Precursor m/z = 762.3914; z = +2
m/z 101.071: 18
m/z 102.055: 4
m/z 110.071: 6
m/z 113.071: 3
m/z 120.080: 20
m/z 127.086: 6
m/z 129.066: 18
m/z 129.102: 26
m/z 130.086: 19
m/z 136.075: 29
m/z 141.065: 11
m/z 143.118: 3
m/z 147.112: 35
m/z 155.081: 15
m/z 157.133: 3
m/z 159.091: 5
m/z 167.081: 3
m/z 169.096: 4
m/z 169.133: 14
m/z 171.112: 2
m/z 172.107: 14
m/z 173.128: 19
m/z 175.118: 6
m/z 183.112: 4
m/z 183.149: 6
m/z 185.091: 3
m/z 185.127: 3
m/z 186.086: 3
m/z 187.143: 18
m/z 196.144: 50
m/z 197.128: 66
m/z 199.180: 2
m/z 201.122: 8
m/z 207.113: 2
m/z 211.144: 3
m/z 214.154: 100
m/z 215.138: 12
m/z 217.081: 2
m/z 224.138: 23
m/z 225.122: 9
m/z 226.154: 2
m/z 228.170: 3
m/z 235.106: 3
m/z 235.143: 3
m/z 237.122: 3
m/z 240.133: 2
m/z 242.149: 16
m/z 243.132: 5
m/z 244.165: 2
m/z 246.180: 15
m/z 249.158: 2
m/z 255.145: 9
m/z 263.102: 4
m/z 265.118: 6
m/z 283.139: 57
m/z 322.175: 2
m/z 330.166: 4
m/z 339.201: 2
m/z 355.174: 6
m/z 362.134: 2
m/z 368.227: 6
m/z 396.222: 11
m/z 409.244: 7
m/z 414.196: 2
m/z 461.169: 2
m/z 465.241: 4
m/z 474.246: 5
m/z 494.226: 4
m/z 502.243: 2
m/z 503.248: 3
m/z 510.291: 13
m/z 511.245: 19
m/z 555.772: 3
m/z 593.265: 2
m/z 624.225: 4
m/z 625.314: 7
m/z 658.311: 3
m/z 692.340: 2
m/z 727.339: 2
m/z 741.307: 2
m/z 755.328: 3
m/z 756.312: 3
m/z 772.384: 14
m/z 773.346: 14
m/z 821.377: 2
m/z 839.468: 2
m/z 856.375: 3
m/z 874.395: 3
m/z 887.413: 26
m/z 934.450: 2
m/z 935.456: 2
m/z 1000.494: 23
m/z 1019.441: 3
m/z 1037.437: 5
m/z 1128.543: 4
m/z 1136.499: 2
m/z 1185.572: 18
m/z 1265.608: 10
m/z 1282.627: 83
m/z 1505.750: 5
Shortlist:
1. QLPGQLDFDTYVK [99%]
Mods: none | Theoretical neutral mass: 1522.7668 Da | Share of listed intensity explained: 61% | From protein: Mlc1 protein (DASC09_010830, A0AAV5QG77) | Measured neutral mass: 1522.768 Da | Residues whose order the peaks leave open: Q1-L2
Peak annotations: 101.071 = a1, 120.080 = immonium F, 127.086 = int. PG-CO, 129.102 = y1-H2O, 130.086 = y1-NH3, 136.075 = immonium Y, 147.112 = y1, 155.081 = int. PG, 183.149 = int. LP-CO, 186.086 = int. GQ, 211.144 = int. LP, 214.154 = a2, 217.081 = int. DT, 224.138 = b2-H2O, 225.122 = b2-NH3, 228.170 = y2-H2O, 235.106 = int. DF-CO, 237.122 = int. TY-CO, 242.149 = b2, 246.180 = y2, 263.102 = int. DF, 265.118 = int. TY, 283.139 = int. PGQ, 322.175 = b3-NH3, 339.201 = b3, 368.227 = a4, 396.222 = b4, 409.244 = y3, 414.196 = int. GQLD, 510.291 = y4, 555.772 = y9-H2O²⁺, 625.314 = y5, 772.384 = y6, 887.413 = y7, 1000.494 = y8, 1128.543 = y9, 1185.572 = y10, 1265.608 = y11-NH3, 1282.627 = y11

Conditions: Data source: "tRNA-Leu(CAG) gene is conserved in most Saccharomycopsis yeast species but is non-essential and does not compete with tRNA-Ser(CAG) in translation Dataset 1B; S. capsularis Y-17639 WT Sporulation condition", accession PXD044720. Sample species: Saccharomycopsis capsularis. Cells from YM agar (25 °C, 24 days) lysed and digested with LysC/trypsin using Preomics iST kit, with or without iST fractionation; C18 nanoLC, 60 or 180 min gradient, Q Exactive DDA top-12 HCD. Conditions of this sample: strain: Y-17639; genotype: wild type; material: cells; medium: YM agar; time: 24 days; condition: sporulation. Protease used: trypsin. For these measurements the instrument was Q Exactive. The peak lists were processed by MaxQuant, which moves fragments of known charge to their 1+ m/z.